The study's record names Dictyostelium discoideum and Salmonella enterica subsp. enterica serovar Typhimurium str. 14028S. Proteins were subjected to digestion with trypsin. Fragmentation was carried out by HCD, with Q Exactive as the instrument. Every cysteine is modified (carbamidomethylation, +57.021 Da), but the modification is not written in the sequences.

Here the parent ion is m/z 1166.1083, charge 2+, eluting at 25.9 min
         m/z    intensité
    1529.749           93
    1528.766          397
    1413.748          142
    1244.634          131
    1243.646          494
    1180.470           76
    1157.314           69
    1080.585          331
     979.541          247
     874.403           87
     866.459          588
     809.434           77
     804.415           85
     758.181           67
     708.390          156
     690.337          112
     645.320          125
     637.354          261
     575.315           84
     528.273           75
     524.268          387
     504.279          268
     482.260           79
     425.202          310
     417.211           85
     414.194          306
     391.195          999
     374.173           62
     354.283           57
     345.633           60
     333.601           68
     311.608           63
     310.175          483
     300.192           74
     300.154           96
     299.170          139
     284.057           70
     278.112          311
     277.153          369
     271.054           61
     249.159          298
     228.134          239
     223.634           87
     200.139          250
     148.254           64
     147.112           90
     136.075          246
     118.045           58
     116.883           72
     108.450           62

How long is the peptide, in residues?
It contains 21 residues.

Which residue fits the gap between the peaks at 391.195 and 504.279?
That is a gap of 113.084, so it matches leucine or isoleucine (L/I) (residue mass 113.084).

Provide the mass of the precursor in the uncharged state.
2330.202 Da, obtained as 2 × (m/z − 1.00728).

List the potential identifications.
LYNLADIDGLYTLGTAIVDYK, firm

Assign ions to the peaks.
y1: 147.112
y2: 310.175
y3: 425.202
y4: 524.268
y5: 637.354
y6: 708.390
y7: 809.434
y8: 866.459
y9: 979.541
y10: 1080.585
y11: 1243.646
y13: 1413.748
y14: 1528.766
b2: 277.153
b3: 391.195
b4: 504.279
b5: 575.315
b6: 690.337
b3-NH3: 374.173
a2: 249.159
internal-NL-CO: 200.139
internal-NL: 228.134
internal-YN: 278.112
internal-NLA: 299.170
internal-LAD: 300.154
internal-NLAD: 414.194
imm Y: 136.075

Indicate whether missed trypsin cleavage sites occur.
No, none.

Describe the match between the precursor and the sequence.
The error is -1.1 ppm, given a calculated m/z of 1166.1096.

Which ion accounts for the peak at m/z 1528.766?
Ion y14 is the peak at m/z 1528.766: the last 14 residues (DGLYTLGTAIVDYK), charge 1+.

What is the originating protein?
Clustered mitochondria protein homolog (clua, O15818, Dictyostelium discoideum), residues 508 to 528.